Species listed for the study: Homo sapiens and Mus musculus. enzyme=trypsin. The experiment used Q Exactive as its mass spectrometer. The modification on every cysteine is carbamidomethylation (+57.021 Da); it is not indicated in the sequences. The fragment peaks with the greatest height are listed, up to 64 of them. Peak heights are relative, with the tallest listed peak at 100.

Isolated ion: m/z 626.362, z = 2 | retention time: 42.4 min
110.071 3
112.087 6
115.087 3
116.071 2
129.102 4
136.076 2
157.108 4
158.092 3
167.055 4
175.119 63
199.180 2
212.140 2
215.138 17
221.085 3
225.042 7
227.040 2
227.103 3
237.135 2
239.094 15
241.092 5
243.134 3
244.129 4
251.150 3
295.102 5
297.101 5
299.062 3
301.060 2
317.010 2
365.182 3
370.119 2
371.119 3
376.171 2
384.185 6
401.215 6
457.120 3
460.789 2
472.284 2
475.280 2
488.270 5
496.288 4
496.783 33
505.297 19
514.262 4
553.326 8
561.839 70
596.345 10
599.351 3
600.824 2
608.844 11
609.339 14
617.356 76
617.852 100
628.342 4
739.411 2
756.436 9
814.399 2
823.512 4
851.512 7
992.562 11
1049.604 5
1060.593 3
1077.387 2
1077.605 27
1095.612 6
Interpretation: ELPRKNLPER
Confidence in the match: 99%
Alternative assignments: none close
PTMs: none | Molecular formula: C54H94N18O16 | Share of listed intensity explained: 75% | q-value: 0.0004 | Observed mass: 1250.709 Da | Order not fixed by the main ion series: P3-R4, N6-L7, P8-E9
Fragment ions: 617.852 (prec-NH3++); 617.356 (prec-H2O++); 561.839 (y9++); 175.119 (y1); 496.783 (y8-NH3++); 1077.605 (b9); 505.297 (y8++); 215.138 (a2); 992.562 (y8-NH3); 756.436 (y6); 553.326 (y9-NH3++); 851.512 (b7); 401.215 (y3); 384.185 (y3-NH3); 112.087 (immonium R-NH3); 1049.604 (a9); 157.108 (y1-H2O); 496.288 (b4); 823.512 (a7); 628.342 (y5); 243.134 (b2); 227.103 (internal PE); 158.092 (y1-NH3); 739.411 (y6-NH3)